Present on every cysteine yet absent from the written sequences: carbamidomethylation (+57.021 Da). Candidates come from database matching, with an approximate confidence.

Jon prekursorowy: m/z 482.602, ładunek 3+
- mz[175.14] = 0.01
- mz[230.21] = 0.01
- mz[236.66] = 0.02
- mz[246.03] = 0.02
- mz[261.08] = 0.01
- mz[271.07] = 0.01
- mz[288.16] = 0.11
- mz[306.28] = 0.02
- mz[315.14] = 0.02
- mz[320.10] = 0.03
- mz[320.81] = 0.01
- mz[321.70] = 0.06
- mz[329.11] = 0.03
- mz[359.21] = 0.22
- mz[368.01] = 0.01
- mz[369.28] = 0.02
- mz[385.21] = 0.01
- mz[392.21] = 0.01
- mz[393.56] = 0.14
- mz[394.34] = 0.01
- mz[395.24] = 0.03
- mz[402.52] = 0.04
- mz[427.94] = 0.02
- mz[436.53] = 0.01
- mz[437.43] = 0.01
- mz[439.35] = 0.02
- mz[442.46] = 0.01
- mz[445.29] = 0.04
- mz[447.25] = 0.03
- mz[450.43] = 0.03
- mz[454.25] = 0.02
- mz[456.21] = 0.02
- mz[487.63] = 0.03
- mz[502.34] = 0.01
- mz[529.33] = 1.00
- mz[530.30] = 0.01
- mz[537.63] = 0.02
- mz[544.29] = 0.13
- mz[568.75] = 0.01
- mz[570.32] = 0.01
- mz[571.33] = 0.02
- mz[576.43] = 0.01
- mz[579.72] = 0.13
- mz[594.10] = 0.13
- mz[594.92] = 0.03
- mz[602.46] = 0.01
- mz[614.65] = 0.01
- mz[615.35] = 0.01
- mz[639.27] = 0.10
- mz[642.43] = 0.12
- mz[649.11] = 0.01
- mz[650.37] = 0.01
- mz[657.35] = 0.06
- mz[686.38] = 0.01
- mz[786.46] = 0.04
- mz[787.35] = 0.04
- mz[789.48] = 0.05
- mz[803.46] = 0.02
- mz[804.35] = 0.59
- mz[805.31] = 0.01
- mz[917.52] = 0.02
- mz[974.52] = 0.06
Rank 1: MNLNPSFLGIALR
Match confidence: 99%
Chemical formula: C65H108N18O17S; Calculated monoisotopic mass: 1444.7861 Da; Backbone bonds with an ion: 6 of 12; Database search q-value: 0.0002
Annotation:
- y(2), 288.16
- y(3), 359.21
- y(4)++, 236.66
- y(5), 529.33
- y(6), 642.43
- y(6)++, 321.70
- y(7), 789.48
- y(7)++, 395.24
- b(6), 657.35
- b(6)++, 329.11
- b(7), 804.35
- b(9), 974.52
- b(11)++, 579.72
- y(4)-H2O, 454.25
- b(6)-H2O, 639.27
- b(6)-H2O++, 320.10
- b(7)-NH3, 787.35
- b(7)-H2O++, 393.56
- b(8)-H2O++, 450.43
- a(4), 445.29
- y(10)++ or b(10)++, 544.29
- y(5) isotope, 530.30
- b(7) isotope, 805.31

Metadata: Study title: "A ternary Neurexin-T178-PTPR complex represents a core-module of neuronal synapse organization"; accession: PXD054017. Species listed for the study: Mus musculus and Rattus norvegicus. Experimental condition: material: brain membrane fraction; treatment: affinity purification with anti-GBRG2; method: Orbitrap Elite, CID top10. The peptides come from proteins digested with trypsin. The experiment used CID for fragmentation. Expect fragment mass errors of up to 0.5 m/z.